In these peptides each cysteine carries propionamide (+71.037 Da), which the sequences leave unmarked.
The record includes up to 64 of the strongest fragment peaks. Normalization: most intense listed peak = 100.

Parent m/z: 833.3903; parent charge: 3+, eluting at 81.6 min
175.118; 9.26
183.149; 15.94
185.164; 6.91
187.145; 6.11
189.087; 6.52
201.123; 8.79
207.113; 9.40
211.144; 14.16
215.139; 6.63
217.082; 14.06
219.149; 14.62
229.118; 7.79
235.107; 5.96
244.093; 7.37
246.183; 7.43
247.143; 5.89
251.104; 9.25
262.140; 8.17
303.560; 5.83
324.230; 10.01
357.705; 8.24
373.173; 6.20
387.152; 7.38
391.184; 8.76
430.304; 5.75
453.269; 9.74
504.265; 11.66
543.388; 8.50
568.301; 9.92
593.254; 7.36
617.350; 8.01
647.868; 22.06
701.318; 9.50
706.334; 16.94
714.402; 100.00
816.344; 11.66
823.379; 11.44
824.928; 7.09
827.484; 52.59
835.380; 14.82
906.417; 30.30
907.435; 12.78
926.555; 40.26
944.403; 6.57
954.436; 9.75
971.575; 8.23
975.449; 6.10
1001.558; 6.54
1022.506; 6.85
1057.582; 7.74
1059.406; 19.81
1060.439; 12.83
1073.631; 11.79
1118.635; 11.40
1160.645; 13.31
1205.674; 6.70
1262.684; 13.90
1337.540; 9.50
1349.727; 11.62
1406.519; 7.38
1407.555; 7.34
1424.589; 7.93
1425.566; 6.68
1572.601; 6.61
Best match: KPSDSWDQ(+0.98)DYDSFVLPLLEDK 45%; or KPSDSWDQDYDSFVLPLLEDK as its M+1 isotope 35%; or another sequence or form 20%
The extra dalton could be deamidation or an isotope peak.
Ions assigned (best match): 262.140: y2; 391.184: y3; 504.265: y4; 617.350: y5; 714.402: y6; 357.705: y6^2; 827.484: y7; 926.555: y8; 1073.631: y9; 1160.645: y10; 701.318: b6; 816.344: b7; 1060.439: b9; 1425.566: b12; 1572.601: b13; 373.173: y3-H2O; 1407.555: b12-H2O; 183.149: internal-LP-CO; 207.113: internal-SF-CO; 211.144: internal-LP; 219.149: internal-FV-CO; 235.107: internal-SF; 247.143: internal-FV; 324.230: internal-LPL; 387.152: internal-PSDS; 453.269: internal-PLLE; 568.301: internal-PLLED

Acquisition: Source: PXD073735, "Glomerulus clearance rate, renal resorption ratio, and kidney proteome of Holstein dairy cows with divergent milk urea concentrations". Organism of origin: Bos taurus. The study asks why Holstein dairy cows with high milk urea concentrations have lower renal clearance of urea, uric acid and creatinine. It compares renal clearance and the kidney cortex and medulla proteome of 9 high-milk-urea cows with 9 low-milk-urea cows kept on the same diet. Recorded for this sample: strain: German Holstein; material: kidney cortex and medulla; medium: total mixed ration, 15% crude protein. Enzymatic digestion was performed using trypsin. Instrument used: Q Exactive HF.